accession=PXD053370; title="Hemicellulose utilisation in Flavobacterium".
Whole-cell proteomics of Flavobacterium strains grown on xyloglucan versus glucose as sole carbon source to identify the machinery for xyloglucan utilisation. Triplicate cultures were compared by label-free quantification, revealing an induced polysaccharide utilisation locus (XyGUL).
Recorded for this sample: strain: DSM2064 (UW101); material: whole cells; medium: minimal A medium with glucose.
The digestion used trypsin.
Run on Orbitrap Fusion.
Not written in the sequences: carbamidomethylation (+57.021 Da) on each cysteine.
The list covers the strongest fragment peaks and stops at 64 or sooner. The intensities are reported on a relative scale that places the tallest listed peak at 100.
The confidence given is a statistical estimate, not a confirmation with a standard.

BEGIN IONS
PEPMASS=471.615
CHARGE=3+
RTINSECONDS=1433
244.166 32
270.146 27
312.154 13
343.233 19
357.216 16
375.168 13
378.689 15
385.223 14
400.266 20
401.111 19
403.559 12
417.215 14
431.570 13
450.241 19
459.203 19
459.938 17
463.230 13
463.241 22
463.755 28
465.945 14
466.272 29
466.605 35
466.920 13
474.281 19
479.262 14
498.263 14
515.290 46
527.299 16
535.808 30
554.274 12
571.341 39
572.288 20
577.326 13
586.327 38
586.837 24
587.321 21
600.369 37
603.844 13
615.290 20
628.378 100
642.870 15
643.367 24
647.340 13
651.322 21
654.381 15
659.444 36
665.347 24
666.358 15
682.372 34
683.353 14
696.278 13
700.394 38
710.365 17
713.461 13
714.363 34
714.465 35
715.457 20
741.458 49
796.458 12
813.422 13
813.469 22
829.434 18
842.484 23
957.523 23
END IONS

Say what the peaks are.
y2 +PK	244.166
y5 +KEV	600.369
y6 +I	713.461
y7 +E	842.484
y8 +D	957.523
y8++	479.262
y10++ +TI	586.327
y11++ +L	642.870
b3 +KLT	343.233
b5 +ID	571.341
b6 +E	700.394
b7 +I	813.469
b9++ +KE	535.808
y10-H2O++	577.326
b6-H2O	682.372
b6-NH3	683.353
b7-NH3	796.458
b9-NH3++	527.299
parent-NH3+++	465.945

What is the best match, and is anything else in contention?
KLTIDEIKEVPK
Est. probability: 99%
Lower-ranked matches: none found

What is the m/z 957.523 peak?
m/z 957.523 corresponds to y8, i.e. the last 8 residues (DEIKEVPK), charge 1+.

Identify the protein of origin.
BatE-like protein (NU08_1709, A0A444W0I7, Flavobacterium anhuiense), residues 97 to 108; it is shared, with other genes numbering 2.

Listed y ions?
y2, y5, y6, y7, y8, y10 and y11.

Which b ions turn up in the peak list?
b3, b5, b6, b7 and b9.